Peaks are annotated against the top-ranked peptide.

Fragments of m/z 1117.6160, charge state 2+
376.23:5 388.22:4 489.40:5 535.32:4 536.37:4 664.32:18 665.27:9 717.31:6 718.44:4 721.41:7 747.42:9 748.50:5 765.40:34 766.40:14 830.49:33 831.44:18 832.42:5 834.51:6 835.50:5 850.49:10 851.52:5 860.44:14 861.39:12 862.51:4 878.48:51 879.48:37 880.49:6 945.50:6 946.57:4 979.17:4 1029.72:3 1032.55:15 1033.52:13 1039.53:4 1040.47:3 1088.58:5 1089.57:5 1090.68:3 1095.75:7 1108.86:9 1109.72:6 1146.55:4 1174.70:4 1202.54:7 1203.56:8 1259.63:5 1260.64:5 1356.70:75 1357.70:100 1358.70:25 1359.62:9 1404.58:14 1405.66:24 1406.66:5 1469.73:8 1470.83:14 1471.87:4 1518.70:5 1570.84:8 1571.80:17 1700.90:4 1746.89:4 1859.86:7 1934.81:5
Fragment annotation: 376.23 (y1), 489.40 (y2), 717.31 (y3), 830.49 (y4), 945.50 (y5), 1032.55 (y6), 1259.63 (y8), 1356.70 (y9), 1469.73 (y10), 1570.84 (y11), 388.22 (b2), 535.32 (b3), 664.32 (b4), 765.40 (b5), 878.48 (b6), 1089.57 (b8), 1202.54 (b9), 1404.58 (b11), 747.42 (b5-H2O), 860.44 (b6-H2O), 1174.70 (a9), 850.49 (a6 or y12^2+), 1108.86 (parent-H2O^2+), 665.27 (b4 isotope), 748.50 (b5-H2O isotope), 766.40 (b5 isotope), 831.44 (y4 isotope), 879.48 (b6 isotope), 946.57 (y5 isotope), 1033.52 (y6 isotope), 1090.68 (b8 isotope)
Candidates:
1. (+229.16)-ASFETLPNISDLC(+125.05)LK(+229.16): 0.99
Precursor mass error: +4.7 ppm; Bond coverage: 13 of 14; Protein's organism: Mus musculus; Measured neutral mass: 2233.217 Da; Residues the ladder does not order: A1-S2

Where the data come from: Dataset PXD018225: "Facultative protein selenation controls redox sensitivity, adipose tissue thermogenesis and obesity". The material is from Mus musculus. Protein digestion was performed with trypsin. Instrument = LTQ Orbitrap Velos; fragmentation = CID. MS2 resolution: low (0.5 m/z tolerance).